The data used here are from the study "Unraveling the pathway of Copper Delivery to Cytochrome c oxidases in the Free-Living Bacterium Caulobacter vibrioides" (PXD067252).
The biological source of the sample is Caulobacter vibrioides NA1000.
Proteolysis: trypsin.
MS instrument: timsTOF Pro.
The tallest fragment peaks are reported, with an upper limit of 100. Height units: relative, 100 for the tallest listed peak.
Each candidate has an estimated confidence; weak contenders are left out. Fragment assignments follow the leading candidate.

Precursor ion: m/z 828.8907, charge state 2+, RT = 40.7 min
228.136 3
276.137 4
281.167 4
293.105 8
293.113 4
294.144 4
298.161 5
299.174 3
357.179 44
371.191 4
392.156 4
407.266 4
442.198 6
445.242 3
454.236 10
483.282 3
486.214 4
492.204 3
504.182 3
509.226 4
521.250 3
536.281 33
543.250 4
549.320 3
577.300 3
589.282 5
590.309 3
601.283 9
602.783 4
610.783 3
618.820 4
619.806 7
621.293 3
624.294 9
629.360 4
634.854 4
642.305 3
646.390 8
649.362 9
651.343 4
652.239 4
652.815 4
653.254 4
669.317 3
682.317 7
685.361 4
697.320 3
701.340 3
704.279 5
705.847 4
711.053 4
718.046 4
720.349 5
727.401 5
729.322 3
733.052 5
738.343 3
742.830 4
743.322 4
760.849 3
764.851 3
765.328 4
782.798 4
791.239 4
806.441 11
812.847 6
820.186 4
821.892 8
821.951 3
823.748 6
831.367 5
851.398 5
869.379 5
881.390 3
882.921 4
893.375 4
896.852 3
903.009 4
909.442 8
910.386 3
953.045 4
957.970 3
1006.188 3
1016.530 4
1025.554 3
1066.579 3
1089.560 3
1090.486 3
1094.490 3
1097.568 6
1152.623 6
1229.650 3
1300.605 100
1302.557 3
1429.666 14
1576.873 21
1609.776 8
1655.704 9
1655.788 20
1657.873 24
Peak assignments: 536.281: y4+ | 649.362: y5+ +L | 909.442: y7+ +ME | 1300.605: y10+ +PFM(+15.99) | 1429.666: y11+ +E | 764.851: y12++ +V | 228.136: b3+ +GAV | 357.179: b4+ +E | 454.236: b5+ +P | 642.305: y10-NH3++ | 765.328: int. PFM(+15.99)MEL
Ranked matches:
1. GAVEPFM(+15.99)MELPTYR	0.95
PTMs: oxidation on M7
Elemental formula: C74H113N17O22S2
Monoisotopic mass: 1655.7688 Da
Error: -1.1 ppm
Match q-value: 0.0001
Neutral mass: 1655.767 Da